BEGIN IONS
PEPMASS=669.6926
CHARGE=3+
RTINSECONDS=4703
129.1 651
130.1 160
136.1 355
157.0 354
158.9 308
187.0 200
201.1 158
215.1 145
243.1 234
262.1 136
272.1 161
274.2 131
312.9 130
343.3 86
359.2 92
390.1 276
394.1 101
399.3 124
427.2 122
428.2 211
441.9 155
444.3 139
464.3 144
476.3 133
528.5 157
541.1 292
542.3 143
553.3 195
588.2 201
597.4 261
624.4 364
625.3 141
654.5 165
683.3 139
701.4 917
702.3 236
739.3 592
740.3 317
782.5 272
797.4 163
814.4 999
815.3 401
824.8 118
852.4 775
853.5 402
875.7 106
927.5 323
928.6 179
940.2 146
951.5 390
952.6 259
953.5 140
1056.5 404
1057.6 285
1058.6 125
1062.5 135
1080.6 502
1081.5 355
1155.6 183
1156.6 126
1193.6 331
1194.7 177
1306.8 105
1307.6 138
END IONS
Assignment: KETGDGIILEVLDAYKDK (confident)
PTMs: none
Formula: C89H147N21O31
Error: -0.6 ppm
Matched intensity: 76%
Bonds covered: 14 of 17
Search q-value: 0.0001
Source protein: Protein piccolo (Pclo, Q9QYX7)
Protein's organism: Mus musculus
Stretches of unproven order: G4-G6, D17-K18
Peaks accounted for: 814.4: b8, 701.4: b7, 852.4: y7, 129.1: y1-H2O, 739.3: y6, 1080.6: y9, 1056.5: b10, 853.5: y7 iso1, 815.3: b8 iso1, 951.5: y8, 624.4: y5, 1081.5: y9 iso1, 136.1: Imm-Y, 1193.6: y10, 927.5: b9, 740.3: y6 iso1, 541.1: y9++, 1057.6: b10 iso1, 390.1: y3, 597.4: y10++, 952.6: y8 iso1, 702.3: b7 iso1, 588.2: b6, 553.3: y4, 1155.6: b11, 928.6: b9 iso1, 1194.7: y10 iso1, 797.4: b8-NH3, 940.2: y17++, 464.3: b9++, 625.3: y5 iso1, 683.3: b7-H2O or b13-H2O++, 262.1: y2, 1062.5: y9-H2O, 476.3: y8++, 312.9: y5++, 1156.6: b11 iso1, 824.8: y15++, 875.7: y16++, 1306.8: y11, 359.2: b3

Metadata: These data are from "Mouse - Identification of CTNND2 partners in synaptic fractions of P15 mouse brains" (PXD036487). This one is from Mus musculus. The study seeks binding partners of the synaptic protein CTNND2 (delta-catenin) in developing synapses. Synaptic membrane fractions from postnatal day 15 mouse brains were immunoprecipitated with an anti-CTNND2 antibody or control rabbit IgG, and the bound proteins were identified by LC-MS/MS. Recorded for this sample: strain: Swiss; material: brain synaptic membrane fraction; time: postnatal day 15. Proteolysis was carried out with trypsin. MS/MS on Orbitrap Fusion, fragmentation by HCD. The fragment scans are low resolution (about ±0.5 m/z).